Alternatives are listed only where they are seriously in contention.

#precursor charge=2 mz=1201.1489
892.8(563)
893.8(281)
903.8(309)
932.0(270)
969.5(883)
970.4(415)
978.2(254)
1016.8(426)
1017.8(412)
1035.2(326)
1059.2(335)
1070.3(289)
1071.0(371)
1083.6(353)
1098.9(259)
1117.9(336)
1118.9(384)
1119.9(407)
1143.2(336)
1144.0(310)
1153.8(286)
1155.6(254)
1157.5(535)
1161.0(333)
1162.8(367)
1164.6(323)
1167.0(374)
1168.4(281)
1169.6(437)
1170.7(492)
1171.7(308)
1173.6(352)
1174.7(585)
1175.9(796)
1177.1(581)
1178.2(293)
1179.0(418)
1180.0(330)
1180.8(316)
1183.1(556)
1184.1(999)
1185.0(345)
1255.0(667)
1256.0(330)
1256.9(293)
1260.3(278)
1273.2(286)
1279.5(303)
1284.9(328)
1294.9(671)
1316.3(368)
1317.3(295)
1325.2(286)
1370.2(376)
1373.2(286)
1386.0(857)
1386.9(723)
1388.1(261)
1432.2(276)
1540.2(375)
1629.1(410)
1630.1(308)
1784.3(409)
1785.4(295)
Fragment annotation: 903.8 = y9; 1016.8 = y10 +L; 1117.9 = y11 +T; 1255.0 = y12 +H; 1370.2 = y13 +D; 1540.2 = y15 +GL; 1784.3 = y17 +PF; 892.8 = y17^2; 978.2 = y19^2 +GN; 1070.3 = y21^2 +AI; 1284.9 = b12; 1386.0 = b13 +T; 1256.0 = y12+i; 1386.9 = b13+i; 1785.4 = y17+i
Call: VYAIGNPFGLDHTLTTGVISGLR
How sure: 0.90
Mods: none
Molecular formula: C109H173N29O32
Monoisotopic mass: 2400.2801 Da
Intensity explained: 25%

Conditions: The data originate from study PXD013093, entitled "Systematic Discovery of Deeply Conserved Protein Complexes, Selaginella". The biological source of the sample is Selaginella moellendorffii. Conditions of this sample: run type: fraction series; material: green tissue; extract: native protein extract, size exclusion chromatography; fraction: SEC fraction 23. Protease for the digest: trypsin. The experiment used Orbitrap Fusion Lumos as its mass spectrometer. Fragment masses are of low resolution, good to about 0.5 m/z.